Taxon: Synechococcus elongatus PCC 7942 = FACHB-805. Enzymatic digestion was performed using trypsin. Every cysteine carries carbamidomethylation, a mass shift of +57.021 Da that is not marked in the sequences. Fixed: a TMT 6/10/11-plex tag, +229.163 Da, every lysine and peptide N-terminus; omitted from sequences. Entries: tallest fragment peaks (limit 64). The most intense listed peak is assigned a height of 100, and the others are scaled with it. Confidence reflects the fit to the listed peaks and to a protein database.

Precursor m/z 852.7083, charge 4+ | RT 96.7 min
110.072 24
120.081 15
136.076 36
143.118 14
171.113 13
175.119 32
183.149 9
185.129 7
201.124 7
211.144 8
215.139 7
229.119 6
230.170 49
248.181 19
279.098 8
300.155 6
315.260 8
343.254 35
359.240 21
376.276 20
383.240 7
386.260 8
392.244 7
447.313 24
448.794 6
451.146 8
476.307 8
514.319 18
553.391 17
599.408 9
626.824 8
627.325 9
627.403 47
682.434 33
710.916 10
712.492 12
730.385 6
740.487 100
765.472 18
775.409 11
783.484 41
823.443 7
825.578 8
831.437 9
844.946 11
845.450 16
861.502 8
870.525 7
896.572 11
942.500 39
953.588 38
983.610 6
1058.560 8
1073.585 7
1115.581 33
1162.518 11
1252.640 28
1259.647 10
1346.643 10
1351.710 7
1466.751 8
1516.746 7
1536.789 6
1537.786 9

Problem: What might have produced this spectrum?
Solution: LPLETLGLEGDYDILANVHGGGLTGQADAIR
Est. probability: 99%
Could also be: nothing close

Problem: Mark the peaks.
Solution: 175.119 (y1) | 359.240 (y3) | 730.385 (y7) | 831.437 (y8) | 1058.560 (y11) | 1115.581 (y12) | 1252.640 (y13) | 626.824 (y13(2+)) | 1351.710 (y14) | 1536.789 (y16) | 343.254 (b1) | 553.391 (b3) | 682.434 (b4) | 783.484 (b5) | 896.572 (b6) | 953.588 (b7) | 765.472 (b5-H2O) | 315.260 (a1) | 143.118 (LG-CO internal) | 171.113 (LG internal) | 183.149 (PL-CO internal) | 185.129 (LA internal) | 201.124 (DI-CO internal) | 211.144 (PL internal) | 215.139 (TL internal) | 229.119 (DI internal) | 279.098 (DY internal) | 300.155 (GLE internal) | 451.146 (GDYD internal) | 110.072 (imm. H) | 136.076 (imm. Y) | 230.170 (whole tag) | 627.325 (y13(2+) 13C) | 1537.786 (y16 13C)

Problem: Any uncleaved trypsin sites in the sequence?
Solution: No missed sites.